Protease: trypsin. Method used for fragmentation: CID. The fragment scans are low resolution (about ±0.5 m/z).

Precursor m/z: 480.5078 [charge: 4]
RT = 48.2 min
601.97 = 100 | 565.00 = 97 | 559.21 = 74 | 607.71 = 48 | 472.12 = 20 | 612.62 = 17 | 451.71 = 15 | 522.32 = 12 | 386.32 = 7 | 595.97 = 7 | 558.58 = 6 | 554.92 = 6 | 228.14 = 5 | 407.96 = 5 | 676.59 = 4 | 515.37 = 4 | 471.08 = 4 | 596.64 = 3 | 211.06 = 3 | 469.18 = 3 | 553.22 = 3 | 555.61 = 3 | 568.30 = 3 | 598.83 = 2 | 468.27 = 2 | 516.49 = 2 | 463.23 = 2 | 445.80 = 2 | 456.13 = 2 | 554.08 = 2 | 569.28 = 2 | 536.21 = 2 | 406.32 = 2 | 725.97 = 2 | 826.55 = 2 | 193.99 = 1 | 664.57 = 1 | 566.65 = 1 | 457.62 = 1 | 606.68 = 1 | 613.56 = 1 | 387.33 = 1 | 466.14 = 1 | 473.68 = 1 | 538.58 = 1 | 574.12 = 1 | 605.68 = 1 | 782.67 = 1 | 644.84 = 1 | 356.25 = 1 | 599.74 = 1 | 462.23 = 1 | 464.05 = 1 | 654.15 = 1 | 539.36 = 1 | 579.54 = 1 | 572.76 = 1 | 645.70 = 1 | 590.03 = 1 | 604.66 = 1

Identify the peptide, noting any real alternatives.
1) VQQLVKDFFNGKEPNR	99%

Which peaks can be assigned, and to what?
| m/z | ion |
|---|---|
| 386.32 | y3 |
| 515.37 | y4 |
| 407.96 | y7²⁺ |
| 554.92 | y9²⁺ |
| 612.62 | y10²⁺ |
| 676.59 | y11²⁺ |
| 451.71 | y11³⁺ |
| 522.32 | y13³⁺ |
| 565.00 | y14³⁺ |
| 607.71 | y15³⁺ |
| 228.14 | b2 |
| 568.30 | b5 |
| 553.22 | b9²⁺ |
| 472.12 | y8-H2O²⁺ |
| 211.06 | b2-NH3 |
| 387.33 | y3 iso1 |

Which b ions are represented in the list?
b2, b5 and b9.

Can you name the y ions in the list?
y3, y4, y7, y9, y10, y11, y13, y14 and y15.

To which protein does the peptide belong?
Endoplasmic reticulum chaperone BIP (GRP78, Q75W49), residues 376 to 391 (not unique: other genes encoding it, 1).

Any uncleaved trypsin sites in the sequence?
It contains 2, located after K6 and K12.